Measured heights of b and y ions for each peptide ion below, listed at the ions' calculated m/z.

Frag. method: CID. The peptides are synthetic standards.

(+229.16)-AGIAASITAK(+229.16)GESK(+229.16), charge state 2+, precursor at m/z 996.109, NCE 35
```text
	301.207,80 b1
	358.229,300 b2
	376.276,200 y1
	463.308,350 y2
	471.313,569 b3
	542.350,549 b4
	589.861,80 y7++
	592.350,80 y3
	613.387,519 b5
	646.403,60 y8++
	649.372,619 y4
	671.927,130 b10++
	689.919,120 y9++
	700.419,579 b6
	725.438,200 y10++
	760.956,280 y11++
	764.959,450 b12++
	808.475,100 b13++
	813.503,260 b7
	817.498,250 y12++
	846.009,480 y13++
	914.551,380 b8
	985.588,50 b9
	1006.630,440 y5
	1077.667,529 y6
	1178.714,999 y7
	1291.799,380 y8
	1342.846,490 b10
	1378.831,769 y9
	1399.867,90 b11
	1449.868,559 y10
	1520.905,559 y11
	1528.910,410 b12
	1615.942,120 b13
	1633.989,170 y12
	1691.010,180 y13
```

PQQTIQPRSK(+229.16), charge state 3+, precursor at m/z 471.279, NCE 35
```text
	226.119,200 b2
	354.177,60 b3
	358.734,160 y4++
	422.764,150 y5++
	455.225,40 b4
	463.308,20 y2
	479.306,110 y6++
	529.830,250 y7++
	593.859,999 y8++
	657.888,280 y9++
	696.367,10 b6
```

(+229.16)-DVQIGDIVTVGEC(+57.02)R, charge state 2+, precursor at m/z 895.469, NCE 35
```text
	335.150,150 y2
	345.197,270 b1
	444.266,170 b2
	464.192,10 y3
	521.214,120 y4
	572.324,529 b3
	620.282,80 y5
	685.408,220 b4
	721.330,180 y6
	723.375,10 y13++
	742.430,90 b5
	820.398,110 y7
	857.457,999 b6
	933.482,759 y8
	970.541,180 b7
	1048.509,70 y9
	1069.609,230 b8
	1105.531,460 y10
	1170.657,70 b9
	1218.615,220 y11
	1269.725,60 b10
	1326.747,30 b11
	1346.673,110 y12
	1445.742,210 y13
	1455.789,120 b12
	1615.820,40 b13
```

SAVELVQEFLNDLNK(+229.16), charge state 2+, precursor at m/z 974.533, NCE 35
```text
	376.276,559 y1
	387.187,10 b4
	490.319,659 y2
	500.271,90 b5
	599.340,260 b6
	603.403,300 y3
	611.337,30 y8++
	675.367,40 y9++
	718.430,559 y4
	724.901,70 y10++
	727.398,130 b7
	781.443,40 y11++
	832.473,999 y5
	845.964,140 y12++
	856.441,519 b8
	895.498,170 y13++
	945.557,470 y6
	1003.509,270 b9
	1092.625,430 y7
	1116.594,529 b10
	1221.668,270 y8
	1230.636,110 b11
	1345.663,170 b12
	1349.726,300 y9
	1448.795,80 y10
	1458.747,440 b13
	1561.879,20 y11
	1572.790,320 b14
	1690.921,30 y12
	1789.990,90 y13
```

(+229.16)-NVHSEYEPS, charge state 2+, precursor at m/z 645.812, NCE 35
```text
	203.103,260 y2
	332.145,20 y3
	334.190,20 b4++
	344.213,20 b1
	398.711,120 b5++
	443.282,30 b2
	474.209,10 y8++
	480.243,200 b6++
	495.209,10 y4
	544.764,999 b7++
	580.340,120 b3
	593.291,280 b8++
	624.251,110 y5
	667.372,40 b4
	711.283,20 y6
	796.415,120 b5
	848.342,10 y7
	959.478,140 b6
	1088.521,919 b7
```

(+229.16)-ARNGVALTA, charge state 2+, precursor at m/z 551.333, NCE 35
```text
	191.103,94 y2
	314.690,31 b4++
	364.224,94 b5++
	375.224,94 y4
	399.743,375 b6++
	456.285,531 b7++
	457.308,500 b2
	474.292,31 y5
	506.809,999 b8++
	571.351,125 b3
	727.441,94 b5
	798.478,187 b6
	911.562,219 b7
```